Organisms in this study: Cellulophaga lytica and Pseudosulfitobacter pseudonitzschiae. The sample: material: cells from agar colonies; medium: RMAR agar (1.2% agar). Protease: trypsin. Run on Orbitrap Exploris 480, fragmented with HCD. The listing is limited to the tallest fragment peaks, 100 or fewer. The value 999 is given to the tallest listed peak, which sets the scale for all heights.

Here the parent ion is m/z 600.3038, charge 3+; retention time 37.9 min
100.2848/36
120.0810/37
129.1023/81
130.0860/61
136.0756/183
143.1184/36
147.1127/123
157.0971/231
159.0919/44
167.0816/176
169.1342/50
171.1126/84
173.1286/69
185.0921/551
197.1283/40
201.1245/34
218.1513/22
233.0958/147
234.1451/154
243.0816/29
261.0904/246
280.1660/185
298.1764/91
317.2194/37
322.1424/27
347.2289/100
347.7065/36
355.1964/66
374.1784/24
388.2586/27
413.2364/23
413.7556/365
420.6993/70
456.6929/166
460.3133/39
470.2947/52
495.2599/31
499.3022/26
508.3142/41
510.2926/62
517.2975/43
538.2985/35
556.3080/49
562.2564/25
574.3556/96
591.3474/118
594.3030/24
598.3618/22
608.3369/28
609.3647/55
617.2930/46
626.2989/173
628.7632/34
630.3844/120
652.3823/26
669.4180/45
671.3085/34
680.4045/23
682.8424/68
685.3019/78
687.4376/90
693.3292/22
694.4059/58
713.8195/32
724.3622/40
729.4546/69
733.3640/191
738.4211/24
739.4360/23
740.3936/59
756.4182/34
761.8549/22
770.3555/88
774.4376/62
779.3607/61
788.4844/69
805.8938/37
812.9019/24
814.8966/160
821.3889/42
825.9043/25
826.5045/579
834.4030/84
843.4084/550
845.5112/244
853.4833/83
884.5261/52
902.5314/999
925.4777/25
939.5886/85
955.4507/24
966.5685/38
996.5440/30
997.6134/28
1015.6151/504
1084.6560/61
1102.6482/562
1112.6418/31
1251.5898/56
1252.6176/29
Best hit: LGYTLPNDISEQIGLK plus a calcium ion in place of two protons (+37.947 Da), site not determined 0.90
Measured neutral mass: 1797.890 Da
Matched peaks:
* 129.10 = y1-H2O
* 130.09 = y1-NH3
* 136.08 = imm. Y
* 143.12 = a2
* 147.11 = y1
* 171.11 = b2
* 317.22 = y3
* 594.30 = precursor-H2O+++
* 617.29 = y11-H2O++
* 626.30 = y11++
* 682.84 = y12++
* 724.36 = y13-H2O++
* 733.36 = y13++
* 756.42 = y7-H2O
* 774.44 = y7
* 805.89 = y14-H2O++
* 814.90 = y14++
* 834.40 = y15-H2O++
* 843.41 = y15++
* 1251.59 = y11